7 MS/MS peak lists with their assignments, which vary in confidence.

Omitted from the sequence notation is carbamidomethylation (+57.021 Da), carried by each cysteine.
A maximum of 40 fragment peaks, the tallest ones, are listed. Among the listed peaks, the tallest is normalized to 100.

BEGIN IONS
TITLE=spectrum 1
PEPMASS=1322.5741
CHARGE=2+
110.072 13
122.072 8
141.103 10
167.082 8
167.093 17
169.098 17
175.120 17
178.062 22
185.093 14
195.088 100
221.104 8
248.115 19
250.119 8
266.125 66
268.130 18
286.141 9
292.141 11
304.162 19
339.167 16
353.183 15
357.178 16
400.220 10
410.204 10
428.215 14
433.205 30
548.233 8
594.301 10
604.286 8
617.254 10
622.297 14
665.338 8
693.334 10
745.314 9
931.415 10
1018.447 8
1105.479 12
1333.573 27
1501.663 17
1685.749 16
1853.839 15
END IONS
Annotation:
175.120	y1
304.162	y2
433.205	y3
548.233	y4
195.088	b2
266.125	b3
622.297	b7
693.334	b8
617.254	y5-H3PO4
745.314	y6-H3PO4
931.415	y8-H3PO4
1018.447	y9-H3PO4
1105.479	y10-H3PO4
1333.573	y12-H3PO4
1501.663	y14-H3PO4
1685.749	y16-H3PO4
1853.839	y18-H3PO4
248.115	b3-H2O
604.286	b7-H2O
167.093	a2
594.301	a7
665.338	a8
141.103	internal-AP-CO
167.082	internal-PS-H2O
169.098	internal-AP
185.093	internal-PS
268.130	internal-PST-H2O
286.141	internal-PST
353.183	internal-PAPS
357.178	internal-APST
428.215	internal-PSTAA
110.072	imm H
Potential peptides: {"GHAPSTAAPAPSPAPMSSSVQS[+79.9663]DEER": 0.90}
Bond coverage: 8 of 25

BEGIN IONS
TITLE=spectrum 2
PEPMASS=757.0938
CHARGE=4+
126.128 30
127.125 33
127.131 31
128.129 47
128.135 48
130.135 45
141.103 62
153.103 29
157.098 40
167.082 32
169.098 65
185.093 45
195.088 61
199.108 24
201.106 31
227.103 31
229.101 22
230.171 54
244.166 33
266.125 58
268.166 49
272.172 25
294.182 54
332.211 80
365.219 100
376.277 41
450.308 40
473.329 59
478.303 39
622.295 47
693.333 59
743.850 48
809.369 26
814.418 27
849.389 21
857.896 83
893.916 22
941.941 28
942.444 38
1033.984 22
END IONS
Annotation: -
Potential peptides: unknown

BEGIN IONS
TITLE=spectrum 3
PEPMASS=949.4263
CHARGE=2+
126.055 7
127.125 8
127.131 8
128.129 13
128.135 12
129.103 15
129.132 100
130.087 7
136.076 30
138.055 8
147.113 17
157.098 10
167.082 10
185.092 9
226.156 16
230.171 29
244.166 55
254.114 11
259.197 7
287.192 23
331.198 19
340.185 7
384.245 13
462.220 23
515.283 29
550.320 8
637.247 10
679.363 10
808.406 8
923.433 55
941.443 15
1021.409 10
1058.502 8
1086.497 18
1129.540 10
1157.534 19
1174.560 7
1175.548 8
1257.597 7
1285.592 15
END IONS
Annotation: -
Potential peptides: unidentified

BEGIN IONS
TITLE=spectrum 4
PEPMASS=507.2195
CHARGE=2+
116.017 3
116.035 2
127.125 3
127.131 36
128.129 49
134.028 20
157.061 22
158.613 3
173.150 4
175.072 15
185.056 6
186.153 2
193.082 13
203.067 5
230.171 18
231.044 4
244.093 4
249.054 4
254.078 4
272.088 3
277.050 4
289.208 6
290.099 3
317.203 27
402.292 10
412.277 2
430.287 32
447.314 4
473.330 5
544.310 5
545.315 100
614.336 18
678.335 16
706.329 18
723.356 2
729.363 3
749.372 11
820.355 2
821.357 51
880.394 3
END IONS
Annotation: -
Potential peptides: none found

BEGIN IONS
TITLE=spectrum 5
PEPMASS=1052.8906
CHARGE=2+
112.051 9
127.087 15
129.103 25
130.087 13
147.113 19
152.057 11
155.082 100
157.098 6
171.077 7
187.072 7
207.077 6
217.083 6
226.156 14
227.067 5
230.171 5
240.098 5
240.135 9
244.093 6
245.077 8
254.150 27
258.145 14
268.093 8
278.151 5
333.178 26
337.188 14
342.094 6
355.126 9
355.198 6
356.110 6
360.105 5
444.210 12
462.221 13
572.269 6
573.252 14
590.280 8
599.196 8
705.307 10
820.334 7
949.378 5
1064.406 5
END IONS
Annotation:
147.113	y1
333.178	y3
462.221	y4
590.280	y5
705.307	y6
820.334	y7
949.378	y8
1064.406	y9
155.082	b2
254.150	b3
355.198	b4
129.103	y1-H2O
130.087	y1-NH3
258.145	y2-H2O
444.210	y4-H2O
572.269	y5-H2O
573.252	y5-NH3
337.188	b4-H2O
127.087	a2
226.156	a3
157.098	internal-GV
187.072	internal-EG
217.083	internal-SE
227.067	internal-ED-H2O
244.093	internal-DQ
245.077	internal-ED
342.094	internal-DED-H2O
360.105	internal-DED
Potential peptides: {"PGVTSTS[+79.9663]DSEDEDDQEGEK": 0.30, "PGVTS[+79.9663]TSDSEDEDDQEGEK": 0.25, "PGVTSTSDS[+79.9663]EDEDDQEGEK": 0.20, "PGVTST[+79.9663]SDSEDEDDQEGEK": 0.15}

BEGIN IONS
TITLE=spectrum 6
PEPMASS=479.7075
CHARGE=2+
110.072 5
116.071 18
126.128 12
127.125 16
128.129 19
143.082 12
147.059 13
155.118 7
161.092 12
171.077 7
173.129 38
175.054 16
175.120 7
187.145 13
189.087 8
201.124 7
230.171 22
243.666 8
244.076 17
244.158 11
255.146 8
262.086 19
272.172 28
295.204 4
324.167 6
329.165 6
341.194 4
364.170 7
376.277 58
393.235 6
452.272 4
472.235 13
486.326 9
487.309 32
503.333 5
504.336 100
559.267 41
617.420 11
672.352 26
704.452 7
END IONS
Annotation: -
Potential peptides: no confident match

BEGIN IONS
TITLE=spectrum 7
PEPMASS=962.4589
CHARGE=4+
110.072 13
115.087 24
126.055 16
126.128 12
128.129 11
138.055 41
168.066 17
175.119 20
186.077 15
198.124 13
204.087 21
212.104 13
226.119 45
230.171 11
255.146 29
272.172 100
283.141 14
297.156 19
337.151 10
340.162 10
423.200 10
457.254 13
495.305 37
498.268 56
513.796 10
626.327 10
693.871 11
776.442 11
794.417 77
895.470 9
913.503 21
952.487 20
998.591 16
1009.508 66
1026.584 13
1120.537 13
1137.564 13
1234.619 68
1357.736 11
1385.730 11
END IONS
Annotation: -
Potential peptides: no peptide assigned

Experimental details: Source organism: Mus musculus. Islet proteins digested, TMT labeled, sequential TiO2 enrichment of phosphopeptides and formerly sialylated N-linked glycopeptides; LC-MS/MS on Orbitrap Fusion Lumos and Q Exactive HF.